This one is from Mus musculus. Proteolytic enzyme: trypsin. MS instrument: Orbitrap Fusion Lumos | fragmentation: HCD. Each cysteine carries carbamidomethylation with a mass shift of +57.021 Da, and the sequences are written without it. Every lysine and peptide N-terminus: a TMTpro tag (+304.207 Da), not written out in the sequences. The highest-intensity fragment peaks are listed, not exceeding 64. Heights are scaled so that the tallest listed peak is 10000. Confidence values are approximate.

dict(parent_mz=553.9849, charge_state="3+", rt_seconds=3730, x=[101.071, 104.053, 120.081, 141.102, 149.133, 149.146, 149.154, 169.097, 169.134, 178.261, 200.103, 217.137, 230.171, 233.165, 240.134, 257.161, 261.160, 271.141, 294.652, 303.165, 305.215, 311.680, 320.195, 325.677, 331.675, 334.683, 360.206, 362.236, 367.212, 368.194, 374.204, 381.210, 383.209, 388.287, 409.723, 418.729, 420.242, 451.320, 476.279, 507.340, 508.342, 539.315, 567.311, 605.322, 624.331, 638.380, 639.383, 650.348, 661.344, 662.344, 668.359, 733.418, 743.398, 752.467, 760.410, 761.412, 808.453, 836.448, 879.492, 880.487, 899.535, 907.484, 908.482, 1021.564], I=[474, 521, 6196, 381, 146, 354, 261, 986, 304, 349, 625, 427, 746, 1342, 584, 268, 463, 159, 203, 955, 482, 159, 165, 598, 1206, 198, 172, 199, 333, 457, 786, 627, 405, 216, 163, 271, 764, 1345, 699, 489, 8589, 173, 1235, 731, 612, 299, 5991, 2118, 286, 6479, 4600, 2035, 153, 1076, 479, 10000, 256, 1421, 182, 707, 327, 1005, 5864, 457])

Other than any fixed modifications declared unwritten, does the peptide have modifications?
No, none.

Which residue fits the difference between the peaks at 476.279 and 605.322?
The gap amounts to 129.043; the matching residue is glutamate (E) at residue mass 129.043.

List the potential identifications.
{"GNEGVFIMGK": "99%"}

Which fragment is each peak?
immonium M (104.053); immonium F (120.081); internal-FI-CO (233.165); internal-FI (261.160); tag ion (305.215); y3-NH3 2+ (311.680); y3 2+ (320.195); b1 (362.236); y1 (451.320); b2 (476.279); y2 (508.342); b3 (605.322); y3 (639.383); b4 (662.344); a5 (733.418); b5-H2O (743.398); y4 (752.467); b5 (761.412); a6 (880.487); y5 (899.535); b6 (908.482); b7 (1021.564)

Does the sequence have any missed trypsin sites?
No, none.